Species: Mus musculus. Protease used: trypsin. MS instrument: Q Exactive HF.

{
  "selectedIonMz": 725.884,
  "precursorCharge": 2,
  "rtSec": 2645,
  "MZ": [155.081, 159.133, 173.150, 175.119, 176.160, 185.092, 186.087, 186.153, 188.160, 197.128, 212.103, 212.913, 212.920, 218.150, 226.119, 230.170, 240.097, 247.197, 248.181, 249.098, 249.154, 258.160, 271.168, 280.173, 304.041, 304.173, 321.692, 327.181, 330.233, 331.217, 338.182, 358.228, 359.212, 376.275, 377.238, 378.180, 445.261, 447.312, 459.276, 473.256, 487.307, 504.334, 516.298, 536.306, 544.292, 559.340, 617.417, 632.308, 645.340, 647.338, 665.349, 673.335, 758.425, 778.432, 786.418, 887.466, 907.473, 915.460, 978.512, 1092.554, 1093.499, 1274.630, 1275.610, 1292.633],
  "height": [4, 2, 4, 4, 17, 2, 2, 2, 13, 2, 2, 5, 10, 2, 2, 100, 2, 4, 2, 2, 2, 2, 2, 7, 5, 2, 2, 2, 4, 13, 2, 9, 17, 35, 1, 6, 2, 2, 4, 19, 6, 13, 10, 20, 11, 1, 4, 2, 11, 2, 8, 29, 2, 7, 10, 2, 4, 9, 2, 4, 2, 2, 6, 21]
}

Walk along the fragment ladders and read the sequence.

The precursor ion at m/z 725.884 carries charge 2+, so its neutral mass is 1449.753 Da.

y ladder, starting at 19.018 for water plus a proton, read from the C-terminus:
y1 376.275: +357.257 = K(+229.16)
y2 536.306: +160.031 = C(+57.02)
y3 665.349: +129.043 = E
y4 778.432: +113.083 = L/I
y5 907.473: +129.041 = E
y6 978.512: +71.039 = A
y7 1092.554: +114.042 = N
Delta mass, final y ion to intact peptide (MH+): 358.21 = E with the terminal +229.16

Start at 1.007 (a proton) and follow the b series from the N-terminus:
b1 359.212: +358.205 = E with the terminal +229.16
b2 473.256: +114.044 = N
b3 544.292: +71.036 = A
b4 673.335: +129.043 = E
b5 786.418: +113.083 = L/I
b6 915.460: +129.042 = E
From the last b ion to the whole peptide (MH+, less water): 517.29 = a mass that would fit C(+57.02) + K(+229.16)

The match is the peptide [+229.1629]-ENAELEC[+57.0215]K[+229.1629]. Its calculated mass is 1449.754 Da. The steps do not tell L from I, so the letters chosen there are not shown by the ladders.

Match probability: 0.99
Assigned peaks: y1 = 376.275 | y2 = 536.306 | y3 = 665.349 | y4 = 778.432 | y5 = 907.473 | y6 = 978.512 | y7 = 1092.554 | b1 = 359.212 | b2 = 473.256 | b3 = 544.292 | b4 = 673.335 | b5 = 786.418 | b6 = 915.460 | y3-H2O = 647.338 | a1 = 331.217 | a2 = 445.261 | a3 = 516.298 | a4 = 645.340 | a5 = 758.425 | a6 = 887.466 | NA internal = 186.087 | cleaved tag = 230.170